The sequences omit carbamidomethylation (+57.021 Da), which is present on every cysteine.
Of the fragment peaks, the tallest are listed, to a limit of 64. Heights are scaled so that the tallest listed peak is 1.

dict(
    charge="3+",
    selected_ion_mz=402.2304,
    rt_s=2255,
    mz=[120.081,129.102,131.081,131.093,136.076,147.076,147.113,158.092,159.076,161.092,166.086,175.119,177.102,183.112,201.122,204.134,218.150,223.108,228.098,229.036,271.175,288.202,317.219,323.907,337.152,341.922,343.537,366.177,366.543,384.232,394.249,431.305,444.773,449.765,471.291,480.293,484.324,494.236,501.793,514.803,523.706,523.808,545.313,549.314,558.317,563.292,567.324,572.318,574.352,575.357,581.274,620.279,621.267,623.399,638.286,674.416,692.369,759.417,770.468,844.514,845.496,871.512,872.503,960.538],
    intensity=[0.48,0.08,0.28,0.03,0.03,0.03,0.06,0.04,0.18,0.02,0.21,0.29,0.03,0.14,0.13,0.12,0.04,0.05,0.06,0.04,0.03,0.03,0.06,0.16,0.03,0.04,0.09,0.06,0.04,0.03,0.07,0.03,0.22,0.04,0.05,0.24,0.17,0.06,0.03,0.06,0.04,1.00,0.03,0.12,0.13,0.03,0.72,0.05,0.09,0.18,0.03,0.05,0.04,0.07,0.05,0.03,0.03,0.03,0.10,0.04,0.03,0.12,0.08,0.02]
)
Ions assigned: 175.119 [y1], 288.202 [y2], 484.324 [y4], 394.249 [y6++], 444.773 [y7++], 480.293 [y8++], 523.808 [y9++], 567.324 [y10++], 159.076 [b2], 158.092 [y1-NH3], 271.175 [y2-NH3], 623.399 [y5-NH3], 770.468 [y6-NH3], 871.512 [y7-NH3], 471.291 [y8-H2O++], 514.803 [y9-H2O++], 558.317 [y10-H2O++], 228.098 [b3-H2O], 131.081 [a2], 120.081 [imm. F]
Sequence: ASSATFRPVIR
Certainty: very strong, 99%
Chemical formula: C53H89N17O15; Precursor mass error: -2.5 ppm; Share of listed intensity explained: 62%; Cleavages seen: 8 of 10; Protein's organism: Homo sapiens; Order not fixed by the main ion series: F6-R7, P8-V9

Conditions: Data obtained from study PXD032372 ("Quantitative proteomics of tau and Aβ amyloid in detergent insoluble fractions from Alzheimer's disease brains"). Sample source (organism): Homo sapiens. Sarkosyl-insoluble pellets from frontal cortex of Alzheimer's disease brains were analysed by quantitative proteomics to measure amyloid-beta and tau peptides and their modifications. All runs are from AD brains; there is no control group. Digestion enzyme: trypsin. Tandem mass spectra were obtained on Orbitrap Eclipse by means of HCD fragmentation.